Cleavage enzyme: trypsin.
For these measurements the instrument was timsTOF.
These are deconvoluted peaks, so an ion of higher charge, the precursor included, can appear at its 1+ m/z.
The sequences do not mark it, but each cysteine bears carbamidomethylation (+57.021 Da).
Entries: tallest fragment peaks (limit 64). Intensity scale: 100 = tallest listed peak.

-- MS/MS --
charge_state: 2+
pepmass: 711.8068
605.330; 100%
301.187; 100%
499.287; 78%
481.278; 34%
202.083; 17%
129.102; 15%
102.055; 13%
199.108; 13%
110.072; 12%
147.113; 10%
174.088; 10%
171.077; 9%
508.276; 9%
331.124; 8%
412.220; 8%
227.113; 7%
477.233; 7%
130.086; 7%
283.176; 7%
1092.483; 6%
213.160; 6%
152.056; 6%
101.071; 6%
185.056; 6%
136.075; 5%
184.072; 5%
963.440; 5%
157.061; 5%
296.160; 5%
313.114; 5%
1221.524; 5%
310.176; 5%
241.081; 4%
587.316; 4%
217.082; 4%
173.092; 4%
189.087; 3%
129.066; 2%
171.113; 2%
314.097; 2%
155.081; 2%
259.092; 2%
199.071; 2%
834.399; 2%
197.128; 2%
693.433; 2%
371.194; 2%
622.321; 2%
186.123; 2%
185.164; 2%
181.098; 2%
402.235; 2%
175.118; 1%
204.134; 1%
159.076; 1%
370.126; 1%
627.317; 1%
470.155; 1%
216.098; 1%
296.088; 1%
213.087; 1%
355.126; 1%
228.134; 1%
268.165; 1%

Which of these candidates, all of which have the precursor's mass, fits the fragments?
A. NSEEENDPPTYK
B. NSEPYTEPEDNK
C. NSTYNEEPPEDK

Final answer: A, NSEEENDPPTYK.

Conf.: very high
Labelled peaks: 605.330 -> y5; 202.083 -> b2; 129.102 -> y1-18; 102.055 -> E immonium; 147.113 -> y1; 174.088 -> a2; 508.276 -> y4; 331.124 -> b3; 130.086 -> y1-17; 1092.483 -> y9; 185.056 -> b2-17; 136.075 -> Y immonium; 184.072 -> b2-18; 963.440 -> y8; 296.160 -> PPT internal; 313.114 -> b3-18; 1221.524 -> y10; 310.176 -> y2; 587.316 -> y5-18; 314.097 -> b3-17; 834.399 -> y7